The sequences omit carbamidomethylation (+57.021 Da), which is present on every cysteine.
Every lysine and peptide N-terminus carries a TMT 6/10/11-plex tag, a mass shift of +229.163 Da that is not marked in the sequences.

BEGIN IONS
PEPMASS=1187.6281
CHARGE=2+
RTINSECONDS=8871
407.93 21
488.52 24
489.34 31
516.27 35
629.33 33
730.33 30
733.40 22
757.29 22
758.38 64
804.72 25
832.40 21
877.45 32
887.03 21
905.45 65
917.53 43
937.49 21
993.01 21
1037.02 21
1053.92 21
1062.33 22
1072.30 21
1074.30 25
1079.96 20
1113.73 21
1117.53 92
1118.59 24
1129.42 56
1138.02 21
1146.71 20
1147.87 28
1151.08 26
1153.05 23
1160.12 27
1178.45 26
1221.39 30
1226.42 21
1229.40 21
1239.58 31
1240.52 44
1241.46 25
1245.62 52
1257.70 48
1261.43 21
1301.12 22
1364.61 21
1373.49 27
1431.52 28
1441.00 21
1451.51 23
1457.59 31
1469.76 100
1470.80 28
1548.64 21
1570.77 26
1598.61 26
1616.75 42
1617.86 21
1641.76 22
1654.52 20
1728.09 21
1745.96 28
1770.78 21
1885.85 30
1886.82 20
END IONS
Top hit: SQALEFPDQPDIAEDLK (confidence 99%)
Modifications: only the fixed ones
Theoretical neutral mass: 2373.2470 Da
Mass error: -2.2 ppm
Bond coverage: 11 of 16
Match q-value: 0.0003
Species: Homo sapiens
Peak annotations:
489.34 → y2
516.27 → b3
629.33 → b4
730.33 → a5
733.40 → y4
758.38 → b5
877.45 → a6
905.45 → b6
917.53 → y6
1117.53 → b8
1118.59 → b8 isotope
1129.42 → y8
1178.45 → p-H2O++
1245.62 → b9
1257.70 → y9
1457.59 → b11
1469.76 → y11
1470.80 → y11 isotope
1570.77 → b12
1616.75 → y12
1617.86 → y12 isotope
1641.76 → b13
1745.96 → y13
1770.78 → b14
1885.85 → b15
1886.82 → b15 isotope

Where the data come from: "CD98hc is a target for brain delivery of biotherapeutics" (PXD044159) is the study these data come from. The sample was taken from Homo sapiens. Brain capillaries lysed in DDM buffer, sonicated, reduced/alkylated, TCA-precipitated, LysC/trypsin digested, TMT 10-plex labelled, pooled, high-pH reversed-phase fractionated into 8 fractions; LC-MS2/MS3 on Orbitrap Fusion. Cleavage enzyme: trypsin. The instrument in this experiment was Orbitrap Fusion; ions were fragmented by CID. Low-resolution MS/MS; allow 0.5 m/z on fragment masses.